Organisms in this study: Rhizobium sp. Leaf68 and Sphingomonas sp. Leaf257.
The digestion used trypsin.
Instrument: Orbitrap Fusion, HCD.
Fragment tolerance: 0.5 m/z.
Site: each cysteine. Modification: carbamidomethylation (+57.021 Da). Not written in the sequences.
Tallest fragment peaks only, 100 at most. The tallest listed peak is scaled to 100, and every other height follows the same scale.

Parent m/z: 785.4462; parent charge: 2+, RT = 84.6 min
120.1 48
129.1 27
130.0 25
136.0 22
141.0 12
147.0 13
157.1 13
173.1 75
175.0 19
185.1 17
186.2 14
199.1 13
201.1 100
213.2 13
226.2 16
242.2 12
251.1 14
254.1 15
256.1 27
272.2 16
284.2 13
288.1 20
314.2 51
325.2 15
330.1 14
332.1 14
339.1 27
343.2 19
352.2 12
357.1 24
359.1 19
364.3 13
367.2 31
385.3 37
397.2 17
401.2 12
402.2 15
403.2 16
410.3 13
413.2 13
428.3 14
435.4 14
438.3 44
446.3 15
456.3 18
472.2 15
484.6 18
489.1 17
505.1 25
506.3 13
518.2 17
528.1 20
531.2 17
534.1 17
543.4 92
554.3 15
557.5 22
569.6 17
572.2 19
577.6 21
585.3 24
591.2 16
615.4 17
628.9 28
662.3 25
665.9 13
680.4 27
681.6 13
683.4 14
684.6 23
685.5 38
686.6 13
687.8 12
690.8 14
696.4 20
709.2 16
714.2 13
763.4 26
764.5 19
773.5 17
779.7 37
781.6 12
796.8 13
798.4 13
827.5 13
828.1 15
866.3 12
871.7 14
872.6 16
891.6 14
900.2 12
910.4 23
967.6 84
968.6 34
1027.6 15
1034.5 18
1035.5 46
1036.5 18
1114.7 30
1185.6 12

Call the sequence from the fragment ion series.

A precursor at m/z 785.4462 with charge 2+ means a neutral mass of 1568.878 Da.

y ions read from the C-terminal end; the starting point is water plus a proton (19.018):
y1 147.0: +128.0 = K/Q
y3 359.1: +212.1 = a mass that would fit D + P, or L/I + V
y4 446.3: +87.2 = S
y5 543.4: +97.1 = P
y6 680.4: +137.0 = H
y7 779.7: +99.3 = V
y8 910.4: +130.7 = M
y9 967.6: +57.2 = G
y10 1114.7: +147.1 = F
y11 1185.6: +70.9 = A
How far from the last y ion to MH+? 384.3 = a gap (residues unknown)

For the b series, read from the N-terminus and start from a proton (1.007):
b2 201.1: +200.1 = a mass that would fit A + E, or L/I + S, or T + V
b3 314.2: +113.1 = L/I
b4 385.3: +71.1 = A
b5 456.3: +71.0 = A
b 1027.6: +571.3 = a gap (residues unknown)

These singly charged ions give only part of the sequence: (200.1 Da)LAAFGMVHPS(212.1 Da)(K/Q). Leu and Ile weigh the same, so both are written L.

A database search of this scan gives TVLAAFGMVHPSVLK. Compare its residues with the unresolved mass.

200.1: TV, 200.116 by calculation
212.1: VL, 212.152 by calculation
Peptide mass: 1568.875 Da (calculated).

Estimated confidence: 0.99
Explained peaks: 147.0 = y1, 359.1 = y3, 446.3 = y4, 543.4 = y5, 680.4 = y6, 779.7 = y7, 910.4 = y8, 967.6 = y9, 1114.7 = y10, 1185.6 = y11, 685.5 = y13²⁺, 201.1 = b2, 314.2 = b3, 385.3 = b4, 456.3 = b5, 1027.6 = b10, 129.1 = y1-H2O, 242.2 = y2-H2O, 367.2 = b4-H2O, 438.3 = b5-H2O, 585.3 = b6-H2O, 773.5 = b8-H2O, 173.1 = a2, 428.3 = a5 or y4-H2O, 120.1 = imm. F, 681.6 = y6 M+1, 968.6 = y9 M+1